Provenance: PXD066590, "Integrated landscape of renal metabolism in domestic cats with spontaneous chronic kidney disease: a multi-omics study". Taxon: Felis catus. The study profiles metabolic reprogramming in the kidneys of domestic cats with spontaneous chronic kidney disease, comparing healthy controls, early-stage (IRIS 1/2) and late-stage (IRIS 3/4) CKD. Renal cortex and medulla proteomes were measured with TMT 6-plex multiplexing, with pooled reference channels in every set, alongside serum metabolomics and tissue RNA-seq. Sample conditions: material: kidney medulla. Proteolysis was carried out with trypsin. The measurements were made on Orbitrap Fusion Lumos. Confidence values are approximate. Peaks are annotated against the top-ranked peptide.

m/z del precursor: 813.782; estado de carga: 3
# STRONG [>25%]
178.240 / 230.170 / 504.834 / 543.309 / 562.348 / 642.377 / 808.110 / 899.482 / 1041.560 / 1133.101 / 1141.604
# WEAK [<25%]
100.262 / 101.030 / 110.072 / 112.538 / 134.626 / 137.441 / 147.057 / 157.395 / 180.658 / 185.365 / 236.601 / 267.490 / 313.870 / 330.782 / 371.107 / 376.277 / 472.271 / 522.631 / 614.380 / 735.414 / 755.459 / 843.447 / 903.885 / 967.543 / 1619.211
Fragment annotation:
mz,ion
376.277,y_1+ +K(+229.16)
504.834,y_4++ +FK(+229.16)Q
562.348,y_5++ +D
899.482,y_11++
1041.560,y_14++ +NAV
472.271,b_2+ +(+229.16)-QN
543.309,b_3+ +A
642.377,b_4+ +V
755.459,b_5+ +L
614.380,a_4+
808.110,precursor-NH3+++
230.170,cleaved tag
Candidate sequences:
* (+229.16)-QNAVLSEETDDFK(+229.16)QK(+229.16) 0.99
PTMs: a TMT 6/10/11-plex tag on the N-terminus, a TMT 6/10/11-plex tag on K13 and a TMT 6/10/11-plex tag on K15
Molecular formula: C98[13C]12H178N23[15N]3O35
Theoretical neutral mass: 2438.3262 Da
Matched intensity: 49%
Bonds covered: 8 of 14
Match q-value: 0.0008
Precursor neutral mass: 2438.324 Da